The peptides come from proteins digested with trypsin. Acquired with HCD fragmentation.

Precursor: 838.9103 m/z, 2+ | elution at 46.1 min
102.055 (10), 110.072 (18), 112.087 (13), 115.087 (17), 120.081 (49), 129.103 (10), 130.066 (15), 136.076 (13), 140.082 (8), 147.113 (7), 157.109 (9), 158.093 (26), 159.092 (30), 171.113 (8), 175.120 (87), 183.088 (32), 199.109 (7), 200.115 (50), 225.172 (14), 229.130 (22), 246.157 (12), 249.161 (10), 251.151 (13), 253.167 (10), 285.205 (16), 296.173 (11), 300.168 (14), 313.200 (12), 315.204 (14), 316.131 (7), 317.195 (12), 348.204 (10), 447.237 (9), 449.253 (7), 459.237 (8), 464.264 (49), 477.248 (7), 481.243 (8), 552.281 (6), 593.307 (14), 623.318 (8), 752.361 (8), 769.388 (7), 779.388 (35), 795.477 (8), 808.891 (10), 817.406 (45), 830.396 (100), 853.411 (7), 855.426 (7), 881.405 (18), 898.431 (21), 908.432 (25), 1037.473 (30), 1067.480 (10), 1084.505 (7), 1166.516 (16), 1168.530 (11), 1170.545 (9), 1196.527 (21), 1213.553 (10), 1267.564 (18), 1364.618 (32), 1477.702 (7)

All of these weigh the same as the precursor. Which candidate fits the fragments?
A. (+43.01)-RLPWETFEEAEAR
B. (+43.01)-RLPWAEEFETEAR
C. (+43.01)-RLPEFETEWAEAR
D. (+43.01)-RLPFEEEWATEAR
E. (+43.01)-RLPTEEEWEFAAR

Pick E, (+43.01)-RLPTEEEWEFAAR. The number of matched b and y ions is 7 for A, 9 for B, 7 for C, 7 for D and 18 for E.

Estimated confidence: near certain
Interpreted peaks: 175.120 -> y1, 246.157 -> y2, 317.195 -> y3, 464.264 -> y4, 593.307 -> y5, 779.388 -> y6, 908.432 -> y7, 1037.473 -> y8, 1166.516 -> y9, 1267.564 -> y10, 1364.618 -> y11, 1477.702 -> y12, 200.115 -> b1, 313.200 -> b2, 769.388 -> b6, 898.431 -> b7, 1084.505 -> b8, 1213.553 -> b9, 157.109 -> y1-H2O, 158.093 -> y1-NH3, 229.130 -> y2-NH3, 300.168 -> y3-NH3, 447.237 -> y4-NH3, 296.173 -> b2-NH3, 623.318 -> b5-NH3, 752.361 -> b6-NH3, 881.405 -> b7-NH3, 1067.480 -> b8-NH3, 1196.527 -> b9-NH3, 285.205 -> a2, 830.396 -> precursor-NH3 2+, 171.113 -> int. PT-CO, 199.109 -> int. PT, 316.131 -> int. EW, 102.055 -> immonium E, 112.087 -> immonium R-NH3, 120.081 -> immonium F, 159.092 -> immonium W